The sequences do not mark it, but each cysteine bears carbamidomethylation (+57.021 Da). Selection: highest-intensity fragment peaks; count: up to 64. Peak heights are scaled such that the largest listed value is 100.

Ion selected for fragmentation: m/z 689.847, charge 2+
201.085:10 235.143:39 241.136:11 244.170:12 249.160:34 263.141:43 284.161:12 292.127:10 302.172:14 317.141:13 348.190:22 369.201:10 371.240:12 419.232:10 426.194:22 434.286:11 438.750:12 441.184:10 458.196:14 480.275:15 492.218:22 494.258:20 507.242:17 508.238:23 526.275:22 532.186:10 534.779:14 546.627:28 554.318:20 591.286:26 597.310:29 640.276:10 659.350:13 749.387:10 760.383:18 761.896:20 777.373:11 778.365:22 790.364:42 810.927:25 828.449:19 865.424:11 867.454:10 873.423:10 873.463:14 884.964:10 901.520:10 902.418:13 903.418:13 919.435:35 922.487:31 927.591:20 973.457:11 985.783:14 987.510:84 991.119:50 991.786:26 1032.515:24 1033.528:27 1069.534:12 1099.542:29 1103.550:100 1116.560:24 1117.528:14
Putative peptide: YVEPLWVEGMR
How sure: 0.99
Molecular formula: C64H95N15O17S; Calculated mass: 1377.6751 Da; Intensity explained: 23%; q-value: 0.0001; Source protein: Uncharacterized protein (CCNA_00484, A0A0H3C3U6); Taxon: Caulobacter vibrioides
Fragment ions: 492.218 (y4+), 591.286 (y5+ +V), 777.373 (y6+ +W), 987.510 (y8+ +PL), 494.258 (y8++), 1116.560 (y9+ +E), 263.141 (b2+ +YV), 873.423 (y7-NH3+), 1099.542 (y9-NH3+), 235.143 (a2+)

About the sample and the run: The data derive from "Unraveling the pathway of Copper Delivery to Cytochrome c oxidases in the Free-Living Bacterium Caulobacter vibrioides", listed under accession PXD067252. Sample species: Caulobacter vibrioides NA1000. Conditions of this sample: strain: NA1000; material: whole cells. The proteins underwent trypsin digestion. Acquired on timsTOF Pro.